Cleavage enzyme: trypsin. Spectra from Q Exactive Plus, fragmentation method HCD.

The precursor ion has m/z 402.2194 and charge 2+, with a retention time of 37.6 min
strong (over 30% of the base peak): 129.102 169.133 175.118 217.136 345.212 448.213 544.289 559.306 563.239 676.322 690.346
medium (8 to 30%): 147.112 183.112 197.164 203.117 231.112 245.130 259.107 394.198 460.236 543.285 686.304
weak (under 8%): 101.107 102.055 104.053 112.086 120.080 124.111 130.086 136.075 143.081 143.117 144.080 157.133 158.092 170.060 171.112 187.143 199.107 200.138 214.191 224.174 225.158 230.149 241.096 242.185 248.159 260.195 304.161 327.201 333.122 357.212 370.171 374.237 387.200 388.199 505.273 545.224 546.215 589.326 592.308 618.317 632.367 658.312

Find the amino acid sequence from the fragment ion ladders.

With a charge of 2+, the precursor at m/z 402.2194 amounts to 802.424 Da as a neutral molecule.

Here is the y series, read from the C-terminus and starting from water plus a proton (19.018):
y1 147.112: +128.094 = K
y2 248.159: +101.047 = T
y3 345.212: +97.053 = P
y4 460.236: +115.024 = D
y5 559.306: +99.070 = V
y6 690.346: +131.040 = M
Delta mass, final y ion to intact peptide (MH+): 113.09 = L/I

Peptide: IMVDPTK | calculated mass: 802.426 Da. These steps cannot tell L from I.

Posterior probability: 99%
Peak labels:
K immonium: 101.107
M immonium: 104.053
y1-H2O: 129.102
y1-NH3: 130.086
y1: 147.112
a2: 217.136
y2-H2O: 230.149
b2: 245.130
y2: 248.159
y3-H2O: 327.201
y3: 345.212
y4: 460.236
y5: 559.306
y6: 690.346